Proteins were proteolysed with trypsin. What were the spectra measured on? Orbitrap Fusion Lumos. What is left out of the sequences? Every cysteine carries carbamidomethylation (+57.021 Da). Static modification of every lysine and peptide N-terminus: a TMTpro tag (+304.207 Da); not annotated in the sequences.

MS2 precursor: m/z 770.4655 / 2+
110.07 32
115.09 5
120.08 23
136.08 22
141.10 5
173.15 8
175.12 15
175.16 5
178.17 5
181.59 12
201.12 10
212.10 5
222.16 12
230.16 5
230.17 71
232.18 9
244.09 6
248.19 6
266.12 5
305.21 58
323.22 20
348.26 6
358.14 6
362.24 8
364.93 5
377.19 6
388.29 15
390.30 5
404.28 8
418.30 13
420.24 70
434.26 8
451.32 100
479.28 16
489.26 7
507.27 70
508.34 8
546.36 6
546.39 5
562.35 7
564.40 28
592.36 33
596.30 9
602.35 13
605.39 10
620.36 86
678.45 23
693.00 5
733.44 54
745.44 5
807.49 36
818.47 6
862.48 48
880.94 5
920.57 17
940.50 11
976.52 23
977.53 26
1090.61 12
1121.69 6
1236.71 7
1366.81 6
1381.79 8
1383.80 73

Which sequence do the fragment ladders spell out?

In neutral form, the 2+ precursor at m/z 770.4655 has a mass of 1538.916 Da.

Start at 19.018 (water plus a proton) and follow the y series from the C-terminus:
y1 451.32: +432.30 = K(+304.21)
y2 564.40: +113.08 = L/I
y3 678.45: +114.05 = N
y4 807.49: +129.04 = E
y5 920.57: +113.08 = L/I
The whole peptide (MH+) lies 619.35 above the last y ion, matching a stretch of undetermined residues

b ladder, read from the N-terminal end, beginning with a proton (1.007):
b1 420.24: +419.23 = D with the terminal +304.21
b2 507.27: +87.03 = S
b3 620.36: +113.09 = L/I
b4 733.44: +113.08 = L/I
b5 862.48: +129.04 = E
b6 976.52: +114.04 = N
Beyond the last b ion, up to the whole peptide (MH+, less water): 545.39 = a gap that fits K(+304.21) + L/I (order open)

Match = DSLIENLK, mass (calc.) = 1538.917 Da. Caveat: nothing in these steps tells L from I.

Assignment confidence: 99%
Identified fragments: 451.32 is y1, 564.40 is y2, 678.45 is y3, 807.49 is y4, 920.57 is y5, 420.24 is b1, 507.27 is b2, 620.36 is b3, 733.44 is b4, 862.48 is b5, 976.52 is b6, 546.39 is y2-H2O, 489.26 is b2-H2O, 602.35 is b3-H2O, 479.28 is a2, 592.36 is a3, 201.12 is internal SL, 244.09 is internal EN, 305.21 is tag ion, 977.53 is b6 isotope